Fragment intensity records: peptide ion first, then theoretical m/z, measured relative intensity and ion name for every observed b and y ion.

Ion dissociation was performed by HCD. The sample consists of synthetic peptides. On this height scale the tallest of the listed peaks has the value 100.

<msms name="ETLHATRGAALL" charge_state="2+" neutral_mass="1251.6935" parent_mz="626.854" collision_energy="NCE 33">
<masses>132.102 231.098 245.186 344.182 405.217 433.728 455.267 469.246 481.241 504.765 511.809 552.278 561.307 562.333 600.383 701.430 772.468 909.526 937.485 1008.522 1022.611</masses>
<heights>10 10 12 9 5 10 76 55 32 100 5 12 37 5 6 31 93 91 6 26 9</heights>
<label>"y1" "b2" "y2" "b3" "b7^2" "b8^2" "y9^2" "b9^2" "b4" "b10^2" "y10^2" "b5" "b11^2" "y11^2" "y6" "y7" "y8" "y9" "b9" "b10" "y10"</label>
</msms>

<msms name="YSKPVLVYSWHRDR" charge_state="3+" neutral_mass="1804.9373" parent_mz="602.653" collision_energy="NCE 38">
<masses>175.119 251.103 290.146 428.712 510.244 559.778 583.306 616.320 665.854 714.381 769.385 778.428 821.944 856.417 1019.481 1118.549 1231.633</masses>
<heights>35 4 6 2 5 8 2 23 16 100 1 6 7 3 5 3 2</heights>
<label>"y1" "b2" "y2" "y6^2" "y7^2" "y8^2" "y4" "y9^2" "y10^2" "y11^2" "y5" "y12^2" "y13^2" "y6" "y7" "y8" "y9"</label>
</msms>

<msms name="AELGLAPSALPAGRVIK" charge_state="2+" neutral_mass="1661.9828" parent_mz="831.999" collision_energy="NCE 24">
<masses>147.113 201.087 260.197 314.171 371.193 484.277 554.846 555.314 572.388 590.364 646.906 652.366 675.417 702.404 731.959 739.398 740.478 758.946 796.480 810.436 853.562 923.520 924.599 1011.631 1108.684 1179.721 1292.805 1349.826</masses>
<heights>4 6 3 5 13 18 19 36 2 19 5 1 12 2 28 2 33 5 2 6 8 6 4 4 100 22 2 3</heights>
<label>"y1" "b2" "y2" "b3" "b4" "b5" "y11^2" "b6" "y5" "y12^2" "y13^2" "b7" "y14^2" "b15^2" "y15^2" "b8" "y7" "b16^2" "y16^2" "b9" "y8" "b10" "y9" "y10" "y11" "y12" "y13" "y14"</label>
</msms>